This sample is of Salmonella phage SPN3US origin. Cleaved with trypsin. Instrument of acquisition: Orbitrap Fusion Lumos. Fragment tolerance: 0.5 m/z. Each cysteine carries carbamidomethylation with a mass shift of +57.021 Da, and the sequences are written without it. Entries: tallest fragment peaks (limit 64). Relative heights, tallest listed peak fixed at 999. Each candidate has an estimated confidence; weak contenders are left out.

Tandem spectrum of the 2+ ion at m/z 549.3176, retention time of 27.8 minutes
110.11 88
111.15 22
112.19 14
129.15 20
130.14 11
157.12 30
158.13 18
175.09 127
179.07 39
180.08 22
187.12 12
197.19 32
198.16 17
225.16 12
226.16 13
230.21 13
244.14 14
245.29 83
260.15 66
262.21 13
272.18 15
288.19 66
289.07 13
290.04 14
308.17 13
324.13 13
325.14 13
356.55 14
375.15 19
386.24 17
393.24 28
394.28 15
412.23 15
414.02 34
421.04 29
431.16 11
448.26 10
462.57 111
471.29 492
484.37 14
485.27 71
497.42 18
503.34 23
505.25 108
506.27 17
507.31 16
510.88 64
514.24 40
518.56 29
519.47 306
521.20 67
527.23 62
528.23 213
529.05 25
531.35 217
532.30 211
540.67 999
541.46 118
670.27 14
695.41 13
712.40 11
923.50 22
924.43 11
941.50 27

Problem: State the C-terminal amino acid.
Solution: Arginine [R].

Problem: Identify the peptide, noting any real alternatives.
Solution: RVQTARPNR (99%)

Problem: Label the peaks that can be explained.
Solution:
* 175.09 = y1 +R
* 941.50 = y8
* 471.29 = y8^2+
* 485.27 = b4
* 157.12 = y1-H2O
* 528.23 = a5
* 462.57 = b8^2+ or y8-H2O^2+
* 540.67 = parent-H2O^2+